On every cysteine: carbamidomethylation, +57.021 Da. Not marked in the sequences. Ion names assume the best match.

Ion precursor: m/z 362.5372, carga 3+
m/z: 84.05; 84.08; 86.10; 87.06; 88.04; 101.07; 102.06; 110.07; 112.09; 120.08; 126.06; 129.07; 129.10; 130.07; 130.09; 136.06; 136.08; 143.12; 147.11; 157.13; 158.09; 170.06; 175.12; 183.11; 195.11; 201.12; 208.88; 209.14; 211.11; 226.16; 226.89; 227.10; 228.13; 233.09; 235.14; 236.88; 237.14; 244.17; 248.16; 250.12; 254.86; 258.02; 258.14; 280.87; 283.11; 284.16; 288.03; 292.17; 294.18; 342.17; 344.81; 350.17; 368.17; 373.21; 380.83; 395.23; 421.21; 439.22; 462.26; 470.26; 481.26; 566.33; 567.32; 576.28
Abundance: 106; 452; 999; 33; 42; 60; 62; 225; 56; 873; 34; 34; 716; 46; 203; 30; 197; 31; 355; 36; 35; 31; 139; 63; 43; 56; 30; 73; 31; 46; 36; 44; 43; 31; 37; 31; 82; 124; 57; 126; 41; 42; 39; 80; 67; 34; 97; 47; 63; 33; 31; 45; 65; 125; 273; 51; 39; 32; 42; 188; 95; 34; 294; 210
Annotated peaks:
147.11 y1 +K
373.21 y3 +PQ[Deamidated]
470.26 y4 +P
567.32 y5 +P
284.16 y5^2+
228.13 b2 +LN
129.10 y1-18
130.09 y1-17
258.14 y2-18
211.11 b2-17
292.17 internal PPP
421.21 internal PPPQ[Deamidated]
84.08 imm. K-17
86.10 imm. L/I
87.06 imm. N
136.08 imm. Y
Top hit: LNYKPPPQ[Deamidated]K
Est. probability: 98%
Modified residues: deamidation on Q8 | Share of listed intensity explained: 49% | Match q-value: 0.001 | Organism: Homo sapiens | Residues whose order the peaks leave open: L1-N2, Y3-K4, P7-Q8

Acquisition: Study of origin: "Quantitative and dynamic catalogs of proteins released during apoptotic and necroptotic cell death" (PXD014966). Organism: Homo sapiens. Sample conditions: time: 7 h; method: label-free. enzyme=trypsin. Peptides were fragmented with HCD.